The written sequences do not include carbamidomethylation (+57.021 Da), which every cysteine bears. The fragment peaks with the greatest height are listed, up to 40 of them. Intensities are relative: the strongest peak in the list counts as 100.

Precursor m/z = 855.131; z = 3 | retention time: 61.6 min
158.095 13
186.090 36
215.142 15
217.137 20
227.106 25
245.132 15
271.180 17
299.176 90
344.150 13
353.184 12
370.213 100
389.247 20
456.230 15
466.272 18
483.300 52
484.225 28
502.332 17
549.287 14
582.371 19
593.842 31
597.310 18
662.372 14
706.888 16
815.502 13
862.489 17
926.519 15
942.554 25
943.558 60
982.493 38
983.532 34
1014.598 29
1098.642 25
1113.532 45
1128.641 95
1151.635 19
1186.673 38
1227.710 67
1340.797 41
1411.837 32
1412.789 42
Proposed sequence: FLHTLSNLGPAPEPNLTVLWSTR (confidence 0.90)
Chemical formula: C118H183N31O33 | Calculated mass: 2562.3595 Da | Intensity explained: 20% | Bond coverage: 7 of 22
Fragment ions:
ion	m/z
y4+	549.29
y5+ +L	662.37
y7+ +TV	862.49
y10+ +PNL	1186.67
y10++	593.84
y12+ +PE	1412.79
y12++	706.89
b8+	926.52
b9+ +G	983.53
b11+ +PA	1151.64
y1-NH3+	158.10

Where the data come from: Conditions of this sample: material: bacterial cells; medium: meat simulation medium; time: exponential growth phase. The protein sample was treated with trypsin for digestion. Instrument and fragmentation method: Q Exactive HF-X, HCD.